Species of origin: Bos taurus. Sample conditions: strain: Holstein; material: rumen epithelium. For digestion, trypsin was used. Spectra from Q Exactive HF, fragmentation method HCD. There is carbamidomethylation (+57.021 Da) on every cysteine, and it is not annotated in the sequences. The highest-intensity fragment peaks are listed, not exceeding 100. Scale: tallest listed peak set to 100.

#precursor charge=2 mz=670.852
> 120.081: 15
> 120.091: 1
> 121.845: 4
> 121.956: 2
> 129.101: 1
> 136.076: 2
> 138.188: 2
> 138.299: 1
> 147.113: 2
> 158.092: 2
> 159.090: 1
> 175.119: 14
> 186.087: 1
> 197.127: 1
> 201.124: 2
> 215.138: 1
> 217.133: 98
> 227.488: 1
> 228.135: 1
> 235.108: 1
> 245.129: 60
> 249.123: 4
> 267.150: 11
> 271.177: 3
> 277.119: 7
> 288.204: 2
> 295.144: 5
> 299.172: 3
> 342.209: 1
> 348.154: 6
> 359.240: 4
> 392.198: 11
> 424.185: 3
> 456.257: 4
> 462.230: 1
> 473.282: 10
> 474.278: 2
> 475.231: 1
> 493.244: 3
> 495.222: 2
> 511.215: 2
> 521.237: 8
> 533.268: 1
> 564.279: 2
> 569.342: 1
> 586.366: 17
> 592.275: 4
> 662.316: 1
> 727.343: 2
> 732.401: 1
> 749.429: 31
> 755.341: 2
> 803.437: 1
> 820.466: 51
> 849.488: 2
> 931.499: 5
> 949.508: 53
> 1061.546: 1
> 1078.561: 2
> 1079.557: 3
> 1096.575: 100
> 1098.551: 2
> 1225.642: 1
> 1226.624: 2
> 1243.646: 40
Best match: PFFEAYINALR [99%]
Mods: none
Monoisotopic mass: 1339.6925 Da
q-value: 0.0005
Species: Bos taurus
Observed mass: 1339.689 Da
Peptide ends: one end was not made by the enzyme
Order not shown by the fragments: none
Peaks accounted for:
* 1096.575 = y9
* 217.133 = a2
* 245.129 = b2
* 949.508 = y8
* 820.466 = y7
* 1243.646 = y10
* 749.429 = y6
* 586.366 = y5
* 120.081 = Imm-F
* 175.119 = y1
* 392.198 = b3
* 267.150 = int(FF-CO)
* 473.282 = y4
* 521.237 = b4
* 277.119 = int(FE)
* 348.154 = int(FEA)
* 295.144 = int(FF)
* 931.499 = y8-H2O
* 359.240 = y3
* 249.123 = int(FE-CO)
* 592.275 = b5
* 456.257 = y4-NH3
* 493.244 = a4
* 1079.557 = y9-NH3
* 299.172 = int(INA)
* 424.185 = int(FFE)
* 271.177 = y2-NH3
* 564.279 = a5
* 288.204 = y2
* 1078.561 = y9-H2O
* 495.222 = int(FFEA)
* 755.341 = b6
* 1226.624 = y10-NH3
* 158.092 = y1-NH3
* 511.215 = int(FEAY)
* 727.343 = a6
* 136.076 = Imm-Y
* 569.342 = y5-NH3
* 803.437 = y7-NH3
* 1225.642 = y10-H2O
* 732.401 = y6-NH3
* 235.108 = int(AY)
* 228.135 = int(IN)
* 342.209 = y3-NH3
* 186.087 = int(NA)